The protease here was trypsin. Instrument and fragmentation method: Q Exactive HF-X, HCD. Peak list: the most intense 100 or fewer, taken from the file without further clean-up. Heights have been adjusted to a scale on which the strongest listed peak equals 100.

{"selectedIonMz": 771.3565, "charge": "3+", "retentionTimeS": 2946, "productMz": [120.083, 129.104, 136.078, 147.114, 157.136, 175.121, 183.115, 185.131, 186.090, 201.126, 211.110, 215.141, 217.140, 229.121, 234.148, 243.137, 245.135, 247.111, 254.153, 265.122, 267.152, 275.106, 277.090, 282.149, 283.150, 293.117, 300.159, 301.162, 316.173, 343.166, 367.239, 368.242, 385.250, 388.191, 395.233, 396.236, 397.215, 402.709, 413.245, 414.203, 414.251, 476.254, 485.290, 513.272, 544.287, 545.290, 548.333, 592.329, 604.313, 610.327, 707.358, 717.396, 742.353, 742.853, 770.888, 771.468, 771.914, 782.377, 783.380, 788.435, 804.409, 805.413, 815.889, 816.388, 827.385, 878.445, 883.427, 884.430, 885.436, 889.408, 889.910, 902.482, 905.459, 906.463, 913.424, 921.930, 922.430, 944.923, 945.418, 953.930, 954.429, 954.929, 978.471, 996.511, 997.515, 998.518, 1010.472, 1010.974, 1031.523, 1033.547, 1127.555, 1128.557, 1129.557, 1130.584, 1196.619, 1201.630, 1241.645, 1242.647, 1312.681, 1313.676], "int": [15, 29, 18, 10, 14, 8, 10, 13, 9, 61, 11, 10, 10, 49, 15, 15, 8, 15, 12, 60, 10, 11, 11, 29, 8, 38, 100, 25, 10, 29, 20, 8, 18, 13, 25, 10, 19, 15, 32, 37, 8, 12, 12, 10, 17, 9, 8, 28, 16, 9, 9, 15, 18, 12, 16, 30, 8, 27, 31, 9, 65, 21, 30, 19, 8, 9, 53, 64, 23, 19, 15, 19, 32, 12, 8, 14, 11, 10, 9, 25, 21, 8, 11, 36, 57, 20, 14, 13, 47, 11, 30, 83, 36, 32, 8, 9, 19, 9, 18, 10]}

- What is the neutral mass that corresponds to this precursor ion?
  The neutral mass is 2311.048 Da, from (m/z − 1.00728) × 3.

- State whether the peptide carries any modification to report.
  Yes. Present: oxidation on M5.

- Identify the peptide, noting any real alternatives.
  EYIEM(ox)FGDDYKTPDGFNVR
Assignment confidence: 99%

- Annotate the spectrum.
  120.083 (F immonium), 136.078 (Y immonium), 175.121 (y1), 265.122 (a2), 275.106 (b2-H2O), 293.117 (b2), 388.191 (b3-H2O), 402.709 (y7^2+), 592.329 (y5), 707.358 (y6), 742.353 (y13^2+), 742.853 (y13^2+ 13C), 804.409 (y7), 805.413 (y7 13C), 815.889 (y14^2+), 816.388 (y14^2+ 13C), 889.408 (y15^2+), 889.910 (y15^2+ 13C), 905.459 (y8), 906.463 (y8 13C), 921.930 (y16-CH4SO^2+), 922.430 (y16-CH4SO^2+ 13C), 944.923 (y16-H2O^2+), 945.418 (y16-H2O^2+ 13C), 953.930 (y16^2+), 954.429 (y16^2+ 13C), 954.929 (y16^2+ 13C2), 978.471 (y17-CH4SO^2+), 1010.472 (y17^2+), 1010.974 (y17^2+ 13C), 1033.547 (y9), 1196.619 (y10)
Apparently also in the isolation window: EVAIMITGDNVYSK (2+, m/z 770.40): 147.114 (y1), 229.121 (b2), 234.148 (y2), 300.159 (b3), 397.215 (y3), 413.245 (b4), 544.287 (b5), 610.327 (y5), 782.377 (y7), 883.427 (y8), 996.511 (y9), 1127.555 (y10)